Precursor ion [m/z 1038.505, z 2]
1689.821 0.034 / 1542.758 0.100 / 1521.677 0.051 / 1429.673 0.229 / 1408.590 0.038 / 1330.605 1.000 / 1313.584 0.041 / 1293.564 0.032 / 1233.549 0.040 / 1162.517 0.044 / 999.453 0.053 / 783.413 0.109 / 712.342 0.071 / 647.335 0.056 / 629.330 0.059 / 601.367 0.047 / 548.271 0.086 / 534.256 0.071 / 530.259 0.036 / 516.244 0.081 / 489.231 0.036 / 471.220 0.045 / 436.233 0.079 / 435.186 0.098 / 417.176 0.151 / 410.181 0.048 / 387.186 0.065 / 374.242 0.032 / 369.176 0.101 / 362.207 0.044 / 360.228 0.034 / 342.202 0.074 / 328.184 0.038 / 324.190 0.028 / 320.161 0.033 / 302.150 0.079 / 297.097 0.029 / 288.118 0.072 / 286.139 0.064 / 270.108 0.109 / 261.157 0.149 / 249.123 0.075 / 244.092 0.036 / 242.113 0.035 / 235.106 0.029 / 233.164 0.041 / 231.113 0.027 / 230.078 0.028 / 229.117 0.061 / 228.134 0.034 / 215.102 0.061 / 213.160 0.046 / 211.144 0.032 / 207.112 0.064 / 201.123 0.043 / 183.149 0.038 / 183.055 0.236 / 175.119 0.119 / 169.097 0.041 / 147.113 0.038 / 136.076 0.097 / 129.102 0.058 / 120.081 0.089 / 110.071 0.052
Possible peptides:
  VDATFIVPAYSAEFEAW(kyn)R (85%)
Modified residues: oxidation to kynurenine on W17; Elemental formula: C97H138N22O29; Theoretical neutral mass: 2075.0000 Da; Explained intensity: 69%; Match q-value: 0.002; Neutral mass: 2074.995 Da
Annotation:
1330.605: y11
1429.673: y12
261.157: internal FI
175.119: y1
270.108: internal DAT-H2O
369.176: b4-H2O
1542.758: y13
435.186: internal DATF
136.076: immonium Y
120.081: immonium F
516.244: b5-H2O
436.233: y3
302.150: internal ATF-H2O
249.123: internal TF
288.118: internal DAT
712.342: y5
534.256: b5
387.186: b4
286.139: b3
207.112: internal AY-CO
215.102: b2
629.330: b6-H2O
647.335: b6
999.453: y8
213.160: internal IV
1162.517: y9
362.207: internal TFI
233.164: internal FI-CO
169.097: internal PA
1313.584: y11-NH3
1233.549: y10
360.228: internal FIV
1689.821: y14
320.161: internal ATF
235.106: internal AY
231.113: internal TF-H2O

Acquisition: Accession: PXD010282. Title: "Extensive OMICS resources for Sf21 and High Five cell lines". The study's record names Spodoptera frugiperda and Trichoplusia ni. Enzymatic digestion was performed using trypsin. Peaks come from MaxQuant's processed lists, in which most multiply charged fragments are given as 1+.